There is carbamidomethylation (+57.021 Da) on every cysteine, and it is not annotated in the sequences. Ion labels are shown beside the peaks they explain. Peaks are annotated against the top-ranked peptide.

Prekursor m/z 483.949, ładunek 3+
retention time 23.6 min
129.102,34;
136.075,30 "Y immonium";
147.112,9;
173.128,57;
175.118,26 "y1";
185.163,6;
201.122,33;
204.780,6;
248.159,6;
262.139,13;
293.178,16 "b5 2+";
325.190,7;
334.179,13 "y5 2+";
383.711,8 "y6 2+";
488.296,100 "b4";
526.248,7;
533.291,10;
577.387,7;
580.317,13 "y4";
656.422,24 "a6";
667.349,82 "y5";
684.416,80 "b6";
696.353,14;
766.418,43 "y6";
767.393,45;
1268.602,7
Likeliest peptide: RLFAPVVSNYKR [near certain, 99%]
Elemental formula: C67H108N20O16
Calculated monoisotopic mass: 1448.8252 Da
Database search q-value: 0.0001
Species: Mycolicibacterium smegmatis
Order not shown by the fragments: R1-A4, N9-K11

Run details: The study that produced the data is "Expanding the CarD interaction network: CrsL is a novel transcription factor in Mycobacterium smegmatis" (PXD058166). Organism: Mycolicibacterium smegmatis. The sample: material: cells; genotype: ApeB-FLAG; treatment: anhydrotetracycline induction; dose: 10 ng/mL anhydrotetracycline; time: stationary phase (24 h); medium: Middlebrook 7H9 with 0.2% glycerol and 0.05% Tween 80; extract: anti-FLAG immunoprecipitation eluate. The enzyme used for digestion was trypsin. Instrument and fragmentation method: Orbitrap Fusion Lumos, HCD.